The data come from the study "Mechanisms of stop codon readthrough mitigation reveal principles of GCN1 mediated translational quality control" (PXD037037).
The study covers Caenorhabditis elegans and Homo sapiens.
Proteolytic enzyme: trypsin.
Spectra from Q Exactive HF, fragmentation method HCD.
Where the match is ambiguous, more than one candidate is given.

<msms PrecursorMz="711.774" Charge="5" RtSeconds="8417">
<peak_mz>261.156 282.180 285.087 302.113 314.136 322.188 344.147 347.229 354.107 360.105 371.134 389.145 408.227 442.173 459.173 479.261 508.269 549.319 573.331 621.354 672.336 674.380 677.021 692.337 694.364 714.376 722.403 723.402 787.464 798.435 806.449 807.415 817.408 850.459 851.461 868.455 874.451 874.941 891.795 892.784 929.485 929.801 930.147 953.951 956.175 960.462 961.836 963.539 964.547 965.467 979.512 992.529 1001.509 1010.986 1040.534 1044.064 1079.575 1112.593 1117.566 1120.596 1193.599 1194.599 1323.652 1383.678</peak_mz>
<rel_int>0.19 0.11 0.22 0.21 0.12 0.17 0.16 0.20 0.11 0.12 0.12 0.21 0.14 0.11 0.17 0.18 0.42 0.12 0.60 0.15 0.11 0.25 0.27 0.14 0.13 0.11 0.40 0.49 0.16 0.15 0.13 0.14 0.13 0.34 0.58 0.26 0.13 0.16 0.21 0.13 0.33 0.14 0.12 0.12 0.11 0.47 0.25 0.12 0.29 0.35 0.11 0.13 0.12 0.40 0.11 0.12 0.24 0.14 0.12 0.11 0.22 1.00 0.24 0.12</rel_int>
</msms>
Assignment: LVWDSAPLATNYHIQVIHLHENSEITPESLK
Chance of being right: 90%
Lower-ranked matches: none
Modifications: none | Formula: C161H248N42O49 | Calculated monoisotopic mass: 3553.8205 Da | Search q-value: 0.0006 | Organism: Caenorhabditis elegans
Annotation:
  282.180 APL internal
  314.136 PES internal
  347.229 y3
  371.134 WDS-18 internal
  389.145 WDS internal
  573.331 y5
  672.336 b6
  674.380 y6
  692.337 y12(2+)
  787.464 y7
  817.408 y14(2+)
  891.795 y23(3+)
  929.485 y24(3+)
  961.836 y25(3+)
  1044.064 y18(2+)
  1112.593 y19(2+)
  1117.566 y10
  1383.678 y12